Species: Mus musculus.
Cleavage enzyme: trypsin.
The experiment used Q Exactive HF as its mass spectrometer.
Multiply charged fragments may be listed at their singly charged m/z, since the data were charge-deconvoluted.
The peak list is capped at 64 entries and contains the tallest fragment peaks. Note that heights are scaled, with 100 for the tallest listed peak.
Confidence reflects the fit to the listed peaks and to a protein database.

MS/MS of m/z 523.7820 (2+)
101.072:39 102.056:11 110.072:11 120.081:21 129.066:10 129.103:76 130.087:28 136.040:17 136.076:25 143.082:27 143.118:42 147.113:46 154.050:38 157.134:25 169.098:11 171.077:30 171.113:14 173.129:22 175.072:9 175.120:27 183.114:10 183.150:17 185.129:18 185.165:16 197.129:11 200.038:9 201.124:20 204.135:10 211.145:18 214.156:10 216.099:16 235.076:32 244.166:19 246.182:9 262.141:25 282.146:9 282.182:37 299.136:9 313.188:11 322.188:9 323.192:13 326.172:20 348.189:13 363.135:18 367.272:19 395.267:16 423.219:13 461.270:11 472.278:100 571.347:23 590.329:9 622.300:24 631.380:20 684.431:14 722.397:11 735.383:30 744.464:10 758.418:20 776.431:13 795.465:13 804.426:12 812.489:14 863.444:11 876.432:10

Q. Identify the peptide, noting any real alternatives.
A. SM(ox)QIVPLDK 0.99

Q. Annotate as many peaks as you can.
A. {"147.113": "y1+", "262.141": "y2+", "472.278": "y4+", "571.347": "y5+", "684.431": "y6+", "812.489": "y7+", "235.076": "b2+", "363.135": "b3+", "129.103": "y1-H2O+", "130.087": "y1-NH3+", "795.465": "y7-NH3+", "171.077": "b2-CH4SO+", "299.136": "b3-CH4SO+", "326.172": "internal PLD", "101.072": "immonium Q"}

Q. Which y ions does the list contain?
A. y1, y2, y4, y5, y6 and y7.

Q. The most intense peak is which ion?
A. mz=472.278; ion=y4+; description=the last 4 residues (PLDK), charge 1+

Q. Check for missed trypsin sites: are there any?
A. It has none.